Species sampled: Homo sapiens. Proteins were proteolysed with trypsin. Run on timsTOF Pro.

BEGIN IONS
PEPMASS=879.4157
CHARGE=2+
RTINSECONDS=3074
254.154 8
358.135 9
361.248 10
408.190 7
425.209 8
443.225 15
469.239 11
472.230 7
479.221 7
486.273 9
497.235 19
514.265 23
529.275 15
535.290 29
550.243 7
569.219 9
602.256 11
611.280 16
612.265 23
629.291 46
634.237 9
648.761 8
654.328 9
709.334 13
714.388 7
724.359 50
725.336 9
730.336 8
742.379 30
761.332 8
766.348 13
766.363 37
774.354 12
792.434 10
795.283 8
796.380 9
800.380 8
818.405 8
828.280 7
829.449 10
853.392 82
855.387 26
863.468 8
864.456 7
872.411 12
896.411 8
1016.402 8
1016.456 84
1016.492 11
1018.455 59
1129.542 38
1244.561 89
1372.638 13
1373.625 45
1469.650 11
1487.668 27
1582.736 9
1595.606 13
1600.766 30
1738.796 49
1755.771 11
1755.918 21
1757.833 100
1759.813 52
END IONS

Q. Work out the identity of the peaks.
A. 254.15 b3-H2O; 358.14 internal-NGAD; 361.25 y3; 425.21 b5-H2O; 443.23 b5; 497.24 b6-NH3; 514.27 b6; 535.29 y4; 611.28 b7-H2O; 612.27 b7-NH3; 629.29 b7; 709.33 y5; 724.36 b8-H2O; 725.34 b8-NH3; 742.38 b8; 766.36 y6; 800.38 y14++; 853.39 y7; 1016.46 y8; 1129.54 y9; 1244.56 y10; 1372.64 y12; 1469.65 y13-NH3; 1582.74 y14-NH3; 1757.83 parent

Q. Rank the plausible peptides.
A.
#1 ASLNGADIYSGC(+71.04)C(+71.04)TLK, 99%

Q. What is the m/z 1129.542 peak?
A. m/z 1129.542 is y9: the last 9 residues (IYSGCCTLK), charge 1+.

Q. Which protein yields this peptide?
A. Heterogeneous nuclear ribonucleoprotein L (HNRNPL, P14866), residues 249 to 264.

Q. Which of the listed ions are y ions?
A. y3, y4, y5, y6, y7, y8, y9, y10, y12 and y14.

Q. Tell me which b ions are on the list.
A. b5, b6, b7 and b8.